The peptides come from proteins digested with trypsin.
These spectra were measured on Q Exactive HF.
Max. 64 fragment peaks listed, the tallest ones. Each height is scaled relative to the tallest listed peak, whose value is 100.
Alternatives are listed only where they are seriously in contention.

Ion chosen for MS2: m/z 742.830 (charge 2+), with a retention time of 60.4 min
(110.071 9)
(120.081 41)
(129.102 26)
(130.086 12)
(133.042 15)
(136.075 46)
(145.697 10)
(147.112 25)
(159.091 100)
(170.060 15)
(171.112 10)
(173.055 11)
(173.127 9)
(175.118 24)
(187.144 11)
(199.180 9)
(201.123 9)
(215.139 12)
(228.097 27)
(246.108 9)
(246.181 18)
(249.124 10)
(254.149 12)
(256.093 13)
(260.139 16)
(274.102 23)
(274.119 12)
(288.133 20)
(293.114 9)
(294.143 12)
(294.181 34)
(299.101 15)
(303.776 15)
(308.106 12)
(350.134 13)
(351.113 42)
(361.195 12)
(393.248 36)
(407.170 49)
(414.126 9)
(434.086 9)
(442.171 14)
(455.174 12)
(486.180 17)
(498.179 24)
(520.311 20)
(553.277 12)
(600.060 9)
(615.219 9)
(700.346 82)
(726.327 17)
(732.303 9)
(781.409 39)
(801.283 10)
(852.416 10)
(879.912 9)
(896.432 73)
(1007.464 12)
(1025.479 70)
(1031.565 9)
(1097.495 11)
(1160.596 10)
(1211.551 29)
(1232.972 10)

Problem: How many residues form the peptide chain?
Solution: 13 amino acid residues.

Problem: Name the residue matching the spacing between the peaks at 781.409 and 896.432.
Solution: The gap is 115.023, which matches aspartate (D), residue mass 115.027.

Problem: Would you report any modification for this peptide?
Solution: Nope.

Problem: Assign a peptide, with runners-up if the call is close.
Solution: DGTWEDSATEVFK
Conf.: 99%

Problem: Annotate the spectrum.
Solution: imm. W at 159.091 | y8 at 896.432 | y9 at 1025.479 | imm. F at 120.081 | y7 at 781.409 | y3 at 393.248 | y2 at 294.181 | y10 at 1211.551 | y1-H2O at 129.102 | y1 at 147.112 | b3 at 274.102 | TW internal at 288.133 | TW-CO internal at 260.139 | b4-H2O at 442.171 | b3-H2O at 256.093 | y1-NH3 at 130.086 | y9-H2O at 1007.464 | b2 at 173.055 | a3 at 246.108

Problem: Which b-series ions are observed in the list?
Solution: b2 and b3.

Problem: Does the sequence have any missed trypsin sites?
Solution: No, none.

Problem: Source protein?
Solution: Uncharacterized protein LOC116303040 (LOC116303040, A0A6P8INE8, Actinia tenebrosa), residues 385 to 397.